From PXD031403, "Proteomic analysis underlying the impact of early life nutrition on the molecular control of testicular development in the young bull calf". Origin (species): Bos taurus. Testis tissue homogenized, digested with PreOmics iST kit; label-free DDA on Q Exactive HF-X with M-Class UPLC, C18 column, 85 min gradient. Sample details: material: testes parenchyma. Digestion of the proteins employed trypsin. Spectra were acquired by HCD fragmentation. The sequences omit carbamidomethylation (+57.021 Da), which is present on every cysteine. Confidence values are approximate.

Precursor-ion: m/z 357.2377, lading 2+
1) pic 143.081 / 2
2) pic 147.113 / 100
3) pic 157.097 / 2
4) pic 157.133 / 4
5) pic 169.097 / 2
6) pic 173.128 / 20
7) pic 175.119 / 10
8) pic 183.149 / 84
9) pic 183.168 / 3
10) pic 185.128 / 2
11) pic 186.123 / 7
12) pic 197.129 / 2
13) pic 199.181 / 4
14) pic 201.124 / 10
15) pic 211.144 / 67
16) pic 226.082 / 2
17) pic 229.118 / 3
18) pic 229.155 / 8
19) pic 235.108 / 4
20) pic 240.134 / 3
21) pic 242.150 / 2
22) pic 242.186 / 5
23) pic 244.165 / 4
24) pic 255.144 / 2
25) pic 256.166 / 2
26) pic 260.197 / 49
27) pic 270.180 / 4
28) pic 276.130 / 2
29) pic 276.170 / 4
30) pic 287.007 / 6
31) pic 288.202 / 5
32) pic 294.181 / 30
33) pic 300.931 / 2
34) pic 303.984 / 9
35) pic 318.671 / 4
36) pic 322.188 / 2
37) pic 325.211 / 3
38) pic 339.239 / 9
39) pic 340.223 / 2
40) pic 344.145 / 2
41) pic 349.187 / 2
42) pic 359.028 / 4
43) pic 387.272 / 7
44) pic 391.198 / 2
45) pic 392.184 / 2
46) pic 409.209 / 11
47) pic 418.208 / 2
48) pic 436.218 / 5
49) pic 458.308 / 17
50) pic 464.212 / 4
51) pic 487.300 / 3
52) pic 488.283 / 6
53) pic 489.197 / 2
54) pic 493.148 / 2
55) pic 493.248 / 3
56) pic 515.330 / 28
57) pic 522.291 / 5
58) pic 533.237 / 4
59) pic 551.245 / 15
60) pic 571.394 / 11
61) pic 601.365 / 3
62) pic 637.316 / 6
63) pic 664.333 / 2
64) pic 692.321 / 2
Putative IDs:
* AALAVLR (70%)
* AALAVIR (20%)
Neutral mass: 712.461 Da
Fragment matches, assuming the first:
1) pic 143.081 / 2 [b2]
2) pic 147.113 / 100 [unknown]
3) pic 157.097 / 2 [unknown]
4) pic 157.133 / 4 [unknown]
5) pic 169.097 / 2 [unknown]
6) pic 173.128 / 20 [unknown]
7) pic 175.119 / 10 [y1]
8) pic 183.149 / 84 [unknown]
9) pic 183.168 / 3 [unknown]
10) pic 185.128 / 2 [unknown]
11) pic 186.123 / 7 [unknown]
12) pic 197.129 / 2 [unknown]
13) pic 199.181 / 4 [unknown]
14) pic 201.124 / 10 [unknown]
15) pic 211.144 / 67 [unknown]
16) pic 226.082 / 2 [unknown]
17) pic 229.118 / 3 [unknown]
18) pic 229.155 / 8 [unknown]
19) pic 235.108 / 4 [unknown]
20) pic 240.134 / 3 [unknown]
21) pic 242.150 / 2 [unknown]
22) pic 242.186 / 5 [unknown]
23) pic 244.165 / 4 [unknown]
24) pic 255.144 / 2 [unknown]
25) pic 256.166 / 2 [b3]
26) pic 260.197 / 49 [unknown]
27) pic 270.180 / 4 [unknown]
28) pic 276.130 / 2 [unknown]
29) pic 276.170 / 4 [unknown]
30) pic 287.007 / 6 [unknown]
31) pic 288.202 / 5 [y2]
32) pic 294.181 / 30 [unknown]
33) pic 300.931 / 2 [unknown]
34) pic 303.984 / 9 [unknown]
35) pic 318.671 / 4 [unknown]
36) pic 322.188 / 2 [unknown]
37) pic 325.211 / 3 [unknown]
38) pic 339.239 / 9 [unknown]
39) pic 340.223 / 2 [unknown]
40) pic 344.145 / 2 [unknown]
41) pic 349.187 / 2 [unknown]
42) pic 359.028 / 4 [unknown]
43) pic 387.272 / 7 [y3]
44) pic 391.198 / 2 [unknown]
45) pic 392.184 / 2 [unknown]
46) pic 409.209 / 11 [unknown]
47) pic 418.208 / 2 [unknown]
48) pic 436.218 / 5 [unknown]
49) pic 458.308 / 17 [y4]
50) pic 464.212 / 4 [unknown]
51) pic 487.300 / 3 [unknown]
52) pic 488.283 / 6 [unknown]
53) pic 489.197 / 2 [unknown]
54) pic 493.148 / 2 [unknown]
55) pic 493.248 / 3 [unknown]
56) pic 515.330 / 28 [unknown]
57) pic 522.291 / 5 [unknown]
58) pic 533.237 / 4 [unknown]
59) pic 551.245 / 15 [unknown]
60) pic 571.394 / 11 [y5]
61) pic 601.365 / 3 [unknown]
62) pic 637.316 / 6 [unknown]
63) pic 664.333 / 2 [unknown]
64) pic 692.321 / 2 [unknown]
Likely also present: SGKYDLDFK (3+, m/z 358.18): 147.113 y1, 294.181 y2, 409.209 y3, 436.218 b4, 522.291 y4, 551.245 b5, 637.316 y5, 664.333 b6